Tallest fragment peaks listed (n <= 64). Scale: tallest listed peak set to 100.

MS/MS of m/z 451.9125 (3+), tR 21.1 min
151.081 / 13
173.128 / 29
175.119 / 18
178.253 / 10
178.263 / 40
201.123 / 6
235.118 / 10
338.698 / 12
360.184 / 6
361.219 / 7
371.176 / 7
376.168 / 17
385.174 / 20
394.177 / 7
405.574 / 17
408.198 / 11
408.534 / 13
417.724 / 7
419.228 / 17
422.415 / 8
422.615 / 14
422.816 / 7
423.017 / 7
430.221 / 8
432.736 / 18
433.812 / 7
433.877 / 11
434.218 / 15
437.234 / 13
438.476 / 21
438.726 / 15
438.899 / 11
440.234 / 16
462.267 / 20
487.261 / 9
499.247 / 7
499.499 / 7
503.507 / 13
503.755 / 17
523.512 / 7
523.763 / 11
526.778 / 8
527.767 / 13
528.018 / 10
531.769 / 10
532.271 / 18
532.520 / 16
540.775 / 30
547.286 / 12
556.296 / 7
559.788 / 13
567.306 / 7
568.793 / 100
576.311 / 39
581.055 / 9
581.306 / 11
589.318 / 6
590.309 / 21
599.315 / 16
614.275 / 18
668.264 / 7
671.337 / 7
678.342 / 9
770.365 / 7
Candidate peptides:
1. SLYRRSETSVR [0.99]
Molecular formula: C56H96N20O19 | Monoisotopic mass: 1352.7161 Da | Precursor error: -0.3 ppm | Share of listed intensity explained: 31% | Bonds covered: 7 of 10 | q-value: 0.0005 | Protein: Schlafen family member 11 (SLFN11, Q7Z7L1) | Protein positions: 131-141 | Order not shown by the fragments: S1-L2, Y3-R4, S6-E7
What each peak is: 175.119 is y1 | 361.219 is y3 | 462.267 is y4 | 678.342 is y6 | 417.724 is y7++ | 201.123 is b2 | 338.698 is b5++ | 540.775 is b9++ | 590.309 is b10++ | 487.261 is y8-NH3++ | 568.793 is y9-NH3++ | 531.769 is b9-H2O++ | 581.306 is b10-H2O++ | 173.128 is a2

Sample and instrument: The sample originates from Homo sapiens. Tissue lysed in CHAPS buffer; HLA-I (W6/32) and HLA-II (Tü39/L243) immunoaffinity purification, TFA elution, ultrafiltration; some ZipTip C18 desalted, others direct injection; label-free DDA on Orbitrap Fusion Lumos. Sample details: material: brain tumor tissue; clinical group: medulloblastoma; extract: HLA class I immunoprecipitation (W6/32). No protease was added before measurement. Mass spectrometer Orbitrap Fusion Lumos, fragmentation CID.